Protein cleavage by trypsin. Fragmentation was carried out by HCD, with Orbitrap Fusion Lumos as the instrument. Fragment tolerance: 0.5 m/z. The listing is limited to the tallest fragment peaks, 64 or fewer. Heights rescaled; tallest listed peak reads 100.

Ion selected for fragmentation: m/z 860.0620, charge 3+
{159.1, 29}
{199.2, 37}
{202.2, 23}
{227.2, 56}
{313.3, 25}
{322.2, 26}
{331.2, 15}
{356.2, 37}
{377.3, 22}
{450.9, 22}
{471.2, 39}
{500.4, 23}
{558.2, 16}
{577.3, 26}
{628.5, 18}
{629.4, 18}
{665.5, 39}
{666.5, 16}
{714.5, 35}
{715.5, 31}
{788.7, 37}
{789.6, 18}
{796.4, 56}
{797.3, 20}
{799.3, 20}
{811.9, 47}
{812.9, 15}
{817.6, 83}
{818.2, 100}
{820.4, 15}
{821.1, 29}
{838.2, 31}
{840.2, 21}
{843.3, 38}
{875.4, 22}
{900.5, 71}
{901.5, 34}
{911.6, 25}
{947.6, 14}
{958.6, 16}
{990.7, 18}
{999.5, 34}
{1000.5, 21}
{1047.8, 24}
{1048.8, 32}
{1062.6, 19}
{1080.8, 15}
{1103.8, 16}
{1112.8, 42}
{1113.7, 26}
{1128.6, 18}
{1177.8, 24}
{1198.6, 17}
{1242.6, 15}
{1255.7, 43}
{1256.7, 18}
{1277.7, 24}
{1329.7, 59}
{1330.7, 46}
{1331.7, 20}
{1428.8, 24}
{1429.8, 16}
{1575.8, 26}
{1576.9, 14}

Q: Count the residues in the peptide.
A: Peptide length = 24 residues.

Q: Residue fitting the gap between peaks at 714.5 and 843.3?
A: The residue matching the gap of 128.8 is glutamate (E), residue mass 129.0.

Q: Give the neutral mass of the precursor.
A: By the relation M = (m/z − 1.00728) × 3, M is 2577.164 Da.

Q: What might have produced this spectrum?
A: GAPEEDSAM[Oxidation]VFVSNEVGEHSITTR
Estimated confidence: 0.99
Next best: none

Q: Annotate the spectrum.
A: y3 at 377.3, y5 at 577.3, y6 at 714.5, y7 at 843.3, y8 at 900.5, y8(2+) at 450.9, y9 at 999.5, y9(2+) at 500.4, y10 at 1128.6, y11 at 1242.6, y12 at 1329.7, y12(2+) at 665.5, y13 at 1428.8, y14 at 1575.8, y14(2+) at 788.7, y15(2+) at 838.2, y16(2+) at 911.6, y18(2+) at 990.7, y20(2+) at 1112.8, y22(3+) at 817.6, b16(2+) at 840.2, y8 isotope at 901.5, y9 isotope at 1000.5, y12 isotope at 1330.7, y13 isotope at 1429.8, y14 isotope at 1576.9

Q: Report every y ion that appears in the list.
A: y3, y5, y6, y7, y8, y9, y10, y11, y12, y13, y14, y15, y16, y18, y20 and y22.

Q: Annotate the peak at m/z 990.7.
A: The ion y18(2+) accounts for m/z 990.7: the last 18 residues (SAMVFVSNEVGEHSITTR), charge 2+.

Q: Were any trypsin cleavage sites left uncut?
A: The peptide contains none.